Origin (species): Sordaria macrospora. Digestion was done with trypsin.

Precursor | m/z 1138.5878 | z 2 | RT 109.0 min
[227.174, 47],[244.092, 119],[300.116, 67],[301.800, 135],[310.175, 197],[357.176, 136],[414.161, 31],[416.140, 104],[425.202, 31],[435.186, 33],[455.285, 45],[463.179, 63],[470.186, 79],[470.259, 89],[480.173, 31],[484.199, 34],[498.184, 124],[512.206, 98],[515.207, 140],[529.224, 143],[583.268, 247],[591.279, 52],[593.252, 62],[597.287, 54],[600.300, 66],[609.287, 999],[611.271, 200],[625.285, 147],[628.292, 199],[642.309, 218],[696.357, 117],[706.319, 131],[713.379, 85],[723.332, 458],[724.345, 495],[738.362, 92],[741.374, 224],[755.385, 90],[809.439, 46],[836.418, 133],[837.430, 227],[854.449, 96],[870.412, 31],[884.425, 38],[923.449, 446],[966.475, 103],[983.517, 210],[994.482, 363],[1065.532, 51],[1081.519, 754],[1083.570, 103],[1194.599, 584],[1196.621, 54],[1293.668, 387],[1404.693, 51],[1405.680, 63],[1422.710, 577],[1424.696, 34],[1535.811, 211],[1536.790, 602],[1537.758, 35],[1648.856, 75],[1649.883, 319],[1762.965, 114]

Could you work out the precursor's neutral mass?
The m/z less the proton mass (1.00728), all multiplied by 2, is 2275.161 Da.

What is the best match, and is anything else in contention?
{"VGDNELLIEVLSASINPSDYK": 0.99}

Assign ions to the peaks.
  310.175 y2
  425.202 y3
  609.287 y5
  723.332 y6
  836.418 y7
  923.449 y8
  994.482 y9
  1081.519 y10
  1194.599 y11
  1293.668 y12
  1422.710 y13
  1535.811 y14
  1648.856 y15
  515.207 b5
  628.292 b6
  741.374 b7
  854.449 b8
  983.517 b9
  591.279 y5-H2O
  1404.693 y13-H2O
  1405.680 y13-NH3
  498.184 b5-NH3
  611.271 b6-NH3
  724.345 b7-NH3
  837.430 b8-NH3
  966.475 b9-NH3
  1065.532 b10-NH3
  1536.790 b15-NH3
  1649.883 b16-H2O
  600.300 a6
  713.379 a7
  227.174 int(LL)
  244.092 int(NE)
  300.116 int(PSD)
  357.176 int(NEL)
  414.161 int(NPSD)
  416.140 int(GDNE)
  455.285 int(LIEV)
  463.179 int(PSDY)
  470.259 int(NELL)

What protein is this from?
Enoyl reductase (ER) domain-containing protein (SMACR_05628, A0A8S8ZIR0), residues 40 to 60.

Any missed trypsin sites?
None were missed.